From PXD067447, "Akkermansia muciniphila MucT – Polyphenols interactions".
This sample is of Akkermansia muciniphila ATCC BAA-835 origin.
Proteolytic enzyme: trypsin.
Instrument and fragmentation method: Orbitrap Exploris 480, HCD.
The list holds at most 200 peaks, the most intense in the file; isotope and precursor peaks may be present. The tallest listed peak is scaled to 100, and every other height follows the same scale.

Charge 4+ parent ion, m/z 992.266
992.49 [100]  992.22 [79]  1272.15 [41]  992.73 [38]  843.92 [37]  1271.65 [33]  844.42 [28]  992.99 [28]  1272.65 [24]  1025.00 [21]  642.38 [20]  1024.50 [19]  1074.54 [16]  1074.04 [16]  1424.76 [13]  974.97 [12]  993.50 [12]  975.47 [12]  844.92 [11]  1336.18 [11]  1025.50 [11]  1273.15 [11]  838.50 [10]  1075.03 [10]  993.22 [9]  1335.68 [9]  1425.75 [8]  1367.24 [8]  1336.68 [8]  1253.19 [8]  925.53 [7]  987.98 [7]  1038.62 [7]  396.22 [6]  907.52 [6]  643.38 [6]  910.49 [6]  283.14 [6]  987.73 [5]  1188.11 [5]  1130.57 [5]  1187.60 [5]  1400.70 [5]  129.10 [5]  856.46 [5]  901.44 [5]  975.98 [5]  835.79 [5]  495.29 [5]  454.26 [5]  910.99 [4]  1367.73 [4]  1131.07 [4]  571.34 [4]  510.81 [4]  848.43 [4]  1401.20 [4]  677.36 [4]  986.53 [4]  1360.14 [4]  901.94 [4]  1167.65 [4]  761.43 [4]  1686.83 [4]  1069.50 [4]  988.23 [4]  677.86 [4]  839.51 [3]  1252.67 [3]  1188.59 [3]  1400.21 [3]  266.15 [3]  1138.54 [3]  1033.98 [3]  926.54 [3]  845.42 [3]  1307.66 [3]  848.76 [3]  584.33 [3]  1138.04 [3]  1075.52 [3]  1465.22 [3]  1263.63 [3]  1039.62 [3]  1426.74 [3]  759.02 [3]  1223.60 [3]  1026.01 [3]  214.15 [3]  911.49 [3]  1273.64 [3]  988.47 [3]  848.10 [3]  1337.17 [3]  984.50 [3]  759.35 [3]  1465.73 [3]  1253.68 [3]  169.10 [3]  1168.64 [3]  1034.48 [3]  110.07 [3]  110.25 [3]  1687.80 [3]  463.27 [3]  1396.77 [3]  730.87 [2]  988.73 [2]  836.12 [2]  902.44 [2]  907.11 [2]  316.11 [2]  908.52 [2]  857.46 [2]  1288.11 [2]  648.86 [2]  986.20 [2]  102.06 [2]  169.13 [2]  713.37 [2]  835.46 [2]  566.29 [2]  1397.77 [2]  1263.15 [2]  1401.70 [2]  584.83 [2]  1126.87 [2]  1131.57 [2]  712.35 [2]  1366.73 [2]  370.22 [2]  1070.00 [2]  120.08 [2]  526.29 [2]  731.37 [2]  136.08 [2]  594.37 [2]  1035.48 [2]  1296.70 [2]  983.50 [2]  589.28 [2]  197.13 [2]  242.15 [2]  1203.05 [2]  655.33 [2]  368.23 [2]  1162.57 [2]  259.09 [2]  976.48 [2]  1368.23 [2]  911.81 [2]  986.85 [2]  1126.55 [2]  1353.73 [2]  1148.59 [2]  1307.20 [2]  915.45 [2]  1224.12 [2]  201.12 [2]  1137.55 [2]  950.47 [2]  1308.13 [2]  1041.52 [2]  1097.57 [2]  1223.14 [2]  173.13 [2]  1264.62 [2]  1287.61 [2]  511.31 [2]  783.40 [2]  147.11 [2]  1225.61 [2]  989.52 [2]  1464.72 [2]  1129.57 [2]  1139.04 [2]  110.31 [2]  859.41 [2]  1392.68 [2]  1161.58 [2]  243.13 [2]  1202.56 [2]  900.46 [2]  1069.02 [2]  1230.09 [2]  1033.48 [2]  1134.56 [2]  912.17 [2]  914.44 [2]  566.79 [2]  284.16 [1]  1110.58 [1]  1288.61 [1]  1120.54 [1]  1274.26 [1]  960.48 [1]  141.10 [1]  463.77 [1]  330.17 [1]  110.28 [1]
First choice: RLMGLAPVSLEEGAPANLVVFDPEGETPVTDETLRSR - 0.99
Chemical formula: C172H281N47O58S
Monoisotopic mass: 3965.0204 Da
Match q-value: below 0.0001
Protein match: Dihydroorotase, multifunctional complex type (Amuc_0111, B2ULR2)
Residues: 361-397
Taxon: Akkermansia muciniphila
Observed mass: 3965.035 Da
Order not fixed by the main ion series: R1-M3, G4-L5, P15-A16, P23-E24, G25-D31, E32-R37
Peak labels:
y23++ M+1: 1272.15
y15++: 843.92
y23++: 1271.65
y15++ M+1: 844.42
y23++ M+2: 1272.65
y18++ M+1: 1025.00
b6: 642.38
y18++: 1024.50
y19++ M+1: 1074.54
y19++: 1074.04
b14: 1424.76
y17++: 974.97
y17++ M+1: 975.47
y15++ M+2: 844.92
y25++ M+1: 1336.18
y18++ M+2: 1025.50
y23++ M+3: 1273.15
b8: 838.50
y25++: 1335.68
b14 M+1: 1425.75
y25++ M+2: 1336.68
b9: 925.53
b10: 1038.62
int(PANL): 396.22
b9-H2O: 907.52
b6 M+1: 643.38
b18++: 910.49
int(PAN): 283.14
y21++ M+1: 1188.11
y20++: 1130.57
y21++: 1187.60
y26++ M+1: 1400.70
y16++: 901.44
y17++ M+2: 975.98
int(PANLV): 495.29
b9-H2O++: 454.26
b18++ M+1: 910.99
y20++ M+1: 1131.07
b5: 571.34
b10-H2O++: 510.81
y26++ M+2: 1401.20
b13++: 677.36
y16++ M+1: 901.94
b11: 1167.65
y6: 761.43
y15: 1686.83
b13++ M+1: 677.86
b8 M+1: 839.51
y26++: 1400.21
int(PVS-H2O): 266.15
b9 M+1: 926.54
y15++ M+3: 845.42
b11++: 584.33
y27++ M+1: 1465.22
b10 M+1: 1039.62
y18++ M+3: 1026.01
b18++ M+2: 911.49
y23+++: 848.10
y25++ M+3: 1337.17
y27++ M+2: 1465.73
int(AP): 169.10
b11 M+1: 1168.64
b9++: 463.27
y13++: 730.87
y16++ M+2: 902.44
int(EEG): 316.11
b9-H2O M+1: 908.52
b12++: 648.86
imm. E: 102.06
int(PV-CO): 169.13
y26++ M+3: 1401.70
b11++ M+1: 584.83
y20++ M+2: 1131.57
b7++: 370.22
imm. F: 120.08
int(PVSLE): 526.29
y13++ M+1: 731.37
b12: 1296.70
int(PV): 197.13
int(GLA): 242.15
int(PVSLEE): 655.33
int(EE): 259.09
y17++ M+3: 976.48
b13: 1353.73
b3++: 201.12
b10-H2O++ M+1: 511.31
y27++: 1464.72
y7-NH3: 859.41
int(LE): 243.13
int(PVS): 284.16
y8-NH3: 960.48
int(AP-CO): 141.10
b9++ M+1: 463.77
int(SLE): 330.17